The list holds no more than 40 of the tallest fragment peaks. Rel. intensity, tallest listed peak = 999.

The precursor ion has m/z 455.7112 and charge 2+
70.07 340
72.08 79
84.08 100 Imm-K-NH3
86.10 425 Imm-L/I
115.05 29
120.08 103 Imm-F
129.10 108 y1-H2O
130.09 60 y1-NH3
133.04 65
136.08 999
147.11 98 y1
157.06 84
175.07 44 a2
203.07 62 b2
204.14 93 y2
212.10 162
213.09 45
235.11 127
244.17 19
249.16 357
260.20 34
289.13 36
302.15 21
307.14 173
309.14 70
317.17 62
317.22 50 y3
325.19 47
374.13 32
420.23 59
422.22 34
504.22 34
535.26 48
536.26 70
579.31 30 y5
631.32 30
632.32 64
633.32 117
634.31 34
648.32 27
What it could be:
- SDEFDLGK (0.99)
Modifications: none
Mass error: -0.1 ppm
Share of listed intensity explained: 26%
Order not fixed by the main ion series: S1-D2, F4-D5

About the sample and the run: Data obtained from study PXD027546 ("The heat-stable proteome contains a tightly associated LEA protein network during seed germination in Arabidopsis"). Source species: Arabidopsis thaliana. Sample conditions: strain: Col-0; genotype: wild type; extract: heat-stable protein fraction. The enzyme used for digestion was trypsin. Instrument: Q Exactive HF; fragmentation: HCD.